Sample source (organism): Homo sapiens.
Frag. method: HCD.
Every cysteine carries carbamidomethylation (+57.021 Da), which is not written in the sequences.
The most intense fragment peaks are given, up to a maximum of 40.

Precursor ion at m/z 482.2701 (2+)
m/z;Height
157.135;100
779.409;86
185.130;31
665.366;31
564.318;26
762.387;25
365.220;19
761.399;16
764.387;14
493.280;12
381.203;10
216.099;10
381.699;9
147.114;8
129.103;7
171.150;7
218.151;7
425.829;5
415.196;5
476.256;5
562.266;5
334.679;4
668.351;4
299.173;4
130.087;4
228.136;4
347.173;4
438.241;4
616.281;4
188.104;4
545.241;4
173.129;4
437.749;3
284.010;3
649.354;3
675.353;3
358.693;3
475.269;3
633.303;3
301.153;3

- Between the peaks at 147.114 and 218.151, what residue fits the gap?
  The gap comes to 71.037. The residue that fits is alanine (A), residue mass 71.037.

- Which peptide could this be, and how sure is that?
  * ALNTAQFAK (confidence 99%)

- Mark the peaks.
  y1 = 147.114, y2 = 218.151, y3 = 365.220, y4 = 493.280, y5 = 564.318, y6 = 665.366, y7 = 779.409, b2 = 185.130, b3 = 299.173, y1-H2O = 129.103, y1-NH3 = 130.087, y4-H2O = 475.269, y4-NH3 = 476.256, y7-H2O = 761.399, y7-NH3 = 762.387, y7-H2O++ = 381.203, y7-NH3++ = 381.699, y8-H2O++ = 437.749, y8-NH3++ = 438.241, a2 = 157.135, int(NT-CO) = 188.104, int(NT) = 216.099, int(LN) = 228.136, int(TAQ) = 301.153, int(AQF) = 347.173, int(NTAQ) = 415.196

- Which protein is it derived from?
  Sorting nexin-1 (SNX1, Q13596), residues 341 to 349.

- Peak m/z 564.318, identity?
  Assignment for m/z 564.318: y5, i.e. the last 5 residues (AQFAK), charge 1+.